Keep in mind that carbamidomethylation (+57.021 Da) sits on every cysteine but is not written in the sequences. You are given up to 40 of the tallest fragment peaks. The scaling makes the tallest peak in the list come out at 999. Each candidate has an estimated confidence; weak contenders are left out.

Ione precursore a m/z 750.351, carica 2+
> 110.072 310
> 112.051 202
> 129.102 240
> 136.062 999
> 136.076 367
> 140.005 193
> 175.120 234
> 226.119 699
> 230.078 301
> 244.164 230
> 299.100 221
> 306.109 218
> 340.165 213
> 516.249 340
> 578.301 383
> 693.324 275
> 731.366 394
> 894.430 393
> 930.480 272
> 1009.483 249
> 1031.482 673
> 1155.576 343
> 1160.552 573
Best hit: NPQEHYNELAER (99%)
Modifications: none
Calculated mass: 1498.6801 Da
Cleavages seen: 6 of 11
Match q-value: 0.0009
Neutral mass: 1498.687 Da
Ions assigned: immonium H 110.072, immonium Y 136.076, y1 175.120, int. PQ 226.119, b3 340.165, y8++ 516.249, y11++ 693.324, y6 731.366, y7 894.430, y8 1031.482, y9 1160.552

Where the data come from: Sampled organism(s): Klebsiella pneumoniae. Bacterial proteins digested, phosphopeptides enriched, analysed by LC-MS/MS on a TripleTOF 5600. Experimental condition: extract: phosphopeptide enrichment. Protein digestion was performed with trypsin. The mass spectrometer used for acquisition was TripleTOF 5600.